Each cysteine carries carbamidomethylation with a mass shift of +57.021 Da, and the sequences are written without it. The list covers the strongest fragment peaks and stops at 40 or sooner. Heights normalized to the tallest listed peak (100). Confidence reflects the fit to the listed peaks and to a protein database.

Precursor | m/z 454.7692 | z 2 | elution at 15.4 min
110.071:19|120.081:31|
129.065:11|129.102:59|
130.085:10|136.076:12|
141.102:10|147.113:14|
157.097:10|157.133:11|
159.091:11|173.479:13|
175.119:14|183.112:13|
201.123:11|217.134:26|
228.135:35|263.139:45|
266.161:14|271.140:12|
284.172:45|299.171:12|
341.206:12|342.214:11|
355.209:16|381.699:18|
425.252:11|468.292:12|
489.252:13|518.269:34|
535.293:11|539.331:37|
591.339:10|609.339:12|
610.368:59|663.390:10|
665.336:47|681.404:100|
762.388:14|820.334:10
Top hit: QIQAALHK
Posterior probability: 0.50
Close rivals: QLQAALHK (0.50)
The sequence fits with Ile and with Leu.
Peak assignments (best match):
129.102: y1-H2O
284.172: y2
539.331: y5
110.071: imm(H)
147.113: y1
266.161: y2-H2O
468.292: y4
342.214: a3
130.085: y1-NH3

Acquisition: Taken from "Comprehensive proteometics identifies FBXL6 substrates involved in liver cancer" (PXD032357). The origin of the sample is Mus musculus. The sample: material: liver tissue; health: hepatocellular carcinoma. Proteolytic enzyme: trypsin. Instrument: Orbitrap Fusion, HCD.